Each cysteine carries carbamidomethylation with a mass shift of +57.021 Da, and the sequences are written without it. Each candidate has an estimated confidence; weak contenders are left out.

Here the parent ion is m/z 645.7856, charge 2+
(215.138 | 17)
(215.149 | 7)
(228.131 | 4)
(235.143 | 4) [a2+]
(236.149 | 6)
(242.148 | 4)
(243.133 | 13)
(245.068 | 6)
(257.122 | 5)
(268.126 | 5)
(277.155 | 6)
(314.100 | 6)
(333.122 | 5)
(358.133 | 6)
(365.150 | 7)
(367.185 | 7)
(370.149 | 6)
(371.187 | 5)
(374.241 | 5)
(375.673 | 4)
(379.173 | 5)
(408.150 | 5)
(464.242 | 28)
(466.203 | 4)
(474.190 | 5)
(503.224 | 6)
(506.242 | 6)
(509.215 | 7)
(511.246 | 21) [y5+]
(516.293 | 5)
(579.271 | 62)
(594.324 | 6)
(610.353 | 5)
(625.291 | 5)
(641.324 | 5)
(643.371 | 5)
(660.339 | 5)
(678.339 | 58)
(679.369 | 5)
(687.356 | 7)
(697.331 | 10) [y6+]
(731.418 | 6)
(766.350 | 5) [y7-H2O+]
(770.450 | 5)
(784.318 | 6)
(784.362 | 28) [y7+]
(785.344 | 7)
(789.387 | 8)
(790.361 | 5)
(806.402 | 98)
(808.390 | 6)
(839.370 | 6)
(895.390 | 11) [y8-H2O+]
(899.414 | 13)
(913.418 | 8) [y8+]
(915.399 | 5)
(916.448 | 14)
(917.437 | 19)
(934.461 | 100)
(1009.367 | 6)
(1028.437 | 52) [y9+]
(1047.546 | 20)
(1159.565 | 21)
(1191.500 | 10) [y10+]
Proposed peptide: VYDESWSGYGK (firm)
Chemical formula: C59H79N13O20
Cleavages seen: 6 of 10
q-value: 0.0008
Protein: Probable 3-mercaptopyruvate sulfurtransferase (tum1, Q9USJ1)
Observed mass: 1289.557 Da
Residues whose order the peaks leave open: S7-K11

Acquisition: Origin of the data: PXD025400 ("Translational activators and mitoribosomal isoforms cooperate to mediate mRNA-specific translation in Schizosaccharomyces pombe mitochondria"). organism=Schizosaccharomyces pombe 927. The study identifies translational activators (Cbp7, Cbp8) and partners controlling Cytb and Cox1 synthesis in fission yeast mitochondria. cMyc-tagged Cbp7, Mrh5 and Ppr4 were immunoprecipitated from mitochondrial extracts, with an untagged wild type as control, and co-purifying proteins were identified by LC-MS/MS. The digesting enzyme was trypsin. Instrument for these spectra: timsTOF Pro.